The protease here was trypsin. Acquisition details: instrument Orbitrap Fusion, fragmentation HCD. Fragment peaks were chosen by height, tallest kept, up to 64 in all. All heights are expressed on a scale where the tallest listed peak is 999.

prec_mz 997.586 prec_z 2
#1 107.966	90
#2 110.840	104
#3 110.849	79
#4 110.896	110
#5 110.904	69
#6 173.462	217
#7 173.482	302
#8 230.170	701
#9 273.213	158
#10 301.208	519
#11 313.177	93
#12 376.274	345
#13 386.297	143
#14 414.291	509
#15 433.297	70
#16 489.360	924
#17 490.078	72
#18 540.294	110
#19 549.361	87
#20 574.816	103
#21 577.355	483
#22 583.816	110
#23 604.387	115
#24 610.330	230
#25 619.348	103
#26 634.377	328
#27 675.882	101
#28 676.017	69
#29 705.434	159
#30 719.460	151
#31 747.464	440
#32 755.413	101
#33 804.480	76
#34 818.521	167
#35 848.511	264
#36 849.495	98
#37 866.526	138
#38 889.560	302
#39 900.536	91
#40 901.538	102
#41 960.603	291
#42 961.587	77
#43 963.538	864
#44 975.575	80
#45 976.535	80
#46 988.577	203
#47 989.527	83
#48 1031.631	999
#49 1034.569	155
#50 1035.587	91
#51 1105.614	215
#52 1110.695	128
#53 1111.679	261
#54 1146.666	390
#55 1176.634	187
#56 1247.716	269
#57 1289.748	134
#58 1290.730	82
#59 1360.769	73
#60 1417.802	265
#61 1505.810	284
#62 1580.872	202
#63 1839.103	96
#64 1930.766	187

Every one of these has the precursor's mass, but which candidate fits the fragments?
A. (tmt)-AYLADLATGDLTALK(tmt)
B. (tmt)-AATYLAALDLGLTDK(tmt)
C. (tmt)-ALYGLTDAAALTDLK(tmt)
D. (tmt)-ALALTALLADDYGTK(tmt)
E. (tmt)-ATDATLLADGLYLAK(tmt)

Pick C, (tmt)-ALYGLTDAAALTDLK(tmt).

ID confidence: almost certain, 99%
Matched peaks: 376.274: y1 | 489.360: y2 | 604.387: y3 | 705.434: y4 | 818.521: y5 | 889.560: y6 | 960.603: y7 | 1031.631: y8 | 1146.666: y9 | 1247.716: y10 | 1360.769: y11 | 1417.802: y12 | 1580.872: y13 | 301.208: b1 | 414.291: b2 | 577.355: b3 | 634.377: b4 | 747.464: b5 | 848.511: b6 | 963.538: b7 | 1034.569: b8 | 1105.614: b9 | 1176.634: b10 | 1289.748: b11 | 1505.810: b13 | 273.213: a1 | 386.297: a2 | 549.361: a3 | 988.577: precursor-H2O++ | 230.170: tag ion